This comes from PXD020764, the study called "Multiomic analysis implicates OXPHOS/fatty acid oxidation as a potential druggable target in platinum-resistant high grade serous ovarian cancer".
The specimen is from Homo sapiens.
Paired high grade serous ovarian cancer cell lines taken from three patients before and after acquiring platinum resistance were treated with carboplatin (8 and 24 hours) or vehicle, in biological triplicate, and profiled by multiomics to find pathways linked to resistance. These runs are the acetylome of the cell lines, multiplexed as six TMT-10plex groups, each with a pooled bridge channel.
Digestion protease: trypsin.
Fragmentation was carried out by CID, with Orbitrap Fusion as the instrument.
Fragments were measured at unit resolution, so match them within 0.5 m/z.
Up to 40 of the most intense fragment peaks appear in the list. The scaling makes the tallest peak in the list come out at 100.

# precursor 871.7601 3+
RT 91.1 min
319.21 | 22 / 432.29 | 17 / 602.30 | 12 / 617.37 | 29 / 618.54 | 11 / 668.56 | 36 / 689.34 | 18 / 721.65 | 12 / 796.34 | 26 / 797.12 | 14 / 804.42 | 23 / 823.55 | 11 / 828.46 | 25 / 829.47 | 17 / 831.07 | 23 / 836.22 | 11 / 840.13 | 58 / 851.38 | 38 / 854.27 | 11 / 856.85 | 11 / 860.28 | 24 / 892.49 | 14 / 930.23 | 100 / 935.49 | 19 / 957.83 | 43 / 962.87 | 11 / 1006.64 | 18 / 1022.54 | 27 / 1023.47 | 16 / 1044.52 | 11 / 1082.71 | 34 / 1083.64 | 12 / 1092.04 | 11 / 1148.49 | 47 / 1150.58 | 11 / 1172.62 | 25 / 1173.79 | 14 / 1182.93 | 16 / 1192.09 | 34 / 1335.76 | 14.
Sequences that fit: {"[TMT6plex]-INEELESQYQQSMDSK[Acetyl]LSGR": 0.99}
Molecular formula: C106[13C]4H178N29[15N]O41S
Monoisotopic mass: 2612.2591 Da
Explained intensity: 56%
Cleavages seen: 12 of 19
Measured neutral mass: 2612.258 Da
Order not shown by the fragments: I1-L5, E6-S7, S18-R20
Peaks accounted for:
* 319.21 = y3
* 432.29 = y4
* 602.30 = y5
* 668.56 = b9²⁺
* 689.34 = y6
* 721.65 = y12²⁺
* 796.34 = b11²⁺
* 804.42 = y7
* 828.46 = b5
* 831.07 = b12-H2O²⁺
* 840.13 = b12²⁺
* 935.49 = y8
* 962.87 = b14²⁺
* 1006.64 = b15²⁺
* 1022.54 = y9
* 1023.47 = y9 M+1
* 1044.52 = b7
* 1082.71 = b16-H2O²⁺
* 1148.49 = b17²⁺
* 1150.58 = y10
* 1172.62 = b8
* 1173.79 = b8 M+1
* 1335.76 = b9